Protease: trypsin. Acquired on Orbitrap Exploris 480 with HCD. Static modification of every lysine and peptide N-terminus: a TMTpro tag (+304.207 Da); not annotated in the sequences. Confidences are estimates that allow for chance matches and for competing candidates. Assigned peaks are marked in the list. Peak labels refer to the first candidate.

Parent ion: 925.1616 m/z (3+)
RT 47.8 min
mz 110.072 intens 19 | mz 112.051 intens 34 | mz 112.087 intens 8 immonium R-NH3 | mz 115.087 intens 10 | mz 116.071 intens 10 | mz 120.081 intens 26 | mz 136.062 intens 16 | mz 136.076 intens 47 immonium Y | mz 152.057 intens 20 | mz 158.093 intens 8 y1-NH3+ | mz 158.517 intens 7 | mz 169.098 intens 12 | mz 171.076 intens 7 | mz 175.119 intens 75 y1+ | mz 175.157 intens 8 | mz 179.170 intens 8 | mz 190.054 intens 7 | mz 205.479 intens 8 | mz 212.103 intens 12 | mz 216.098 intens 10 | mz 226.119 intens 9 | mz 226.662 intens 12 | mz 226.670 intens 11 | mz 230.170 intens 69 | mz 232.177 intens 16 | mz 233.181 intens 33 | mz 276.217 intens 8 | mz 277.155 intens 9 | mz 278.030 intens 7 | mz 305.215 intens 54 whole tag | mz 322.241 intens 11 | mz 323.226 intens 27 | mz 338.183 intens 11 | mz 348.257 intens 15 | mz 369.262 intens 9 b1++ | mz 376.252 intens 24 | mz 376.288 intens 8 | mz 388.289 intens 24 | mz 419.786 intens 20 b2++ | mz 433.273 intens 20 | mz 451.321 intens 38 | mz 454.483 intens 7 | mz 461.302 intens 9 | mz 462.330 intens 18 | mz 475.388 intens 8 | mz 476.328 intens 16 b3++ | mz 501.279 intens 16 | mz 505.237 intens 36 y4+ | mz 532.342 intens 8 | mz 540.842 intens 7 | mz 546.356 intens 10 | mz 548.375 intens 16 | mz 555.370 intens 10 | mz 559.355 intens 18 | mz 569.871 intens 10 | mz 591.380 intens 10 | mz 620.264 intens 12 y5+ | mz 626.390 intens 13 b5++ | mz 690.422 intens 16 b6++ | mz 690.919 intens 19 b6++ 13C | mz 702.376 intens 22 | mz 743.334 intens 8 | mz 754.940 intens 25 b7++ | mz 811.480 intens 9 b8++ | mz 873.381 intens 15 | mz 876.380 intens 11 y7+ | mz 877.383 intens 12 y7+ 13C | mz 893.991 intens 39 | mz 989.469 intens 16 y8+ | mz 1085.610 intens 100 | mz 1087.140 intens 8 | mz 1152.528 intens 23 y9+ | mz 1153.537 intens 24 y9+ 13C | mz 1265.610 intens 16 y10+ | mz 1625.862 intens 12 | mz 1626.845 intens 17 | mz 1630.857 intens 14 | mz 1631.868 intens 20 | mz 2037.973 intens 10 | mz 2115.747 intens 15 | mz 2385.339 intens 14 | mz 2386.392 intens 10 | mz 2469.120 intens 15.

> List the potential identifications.
1. KTLWNQELYIQQDNSER - near certain, 99%

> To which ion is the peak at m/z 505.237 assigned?
The signal at m/z 505.237 corresponds to y4+, namely the last 4 residues (NSER), charge 1+.

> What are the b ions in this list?
b1, b2, b3, b5, b6, b7 and b8.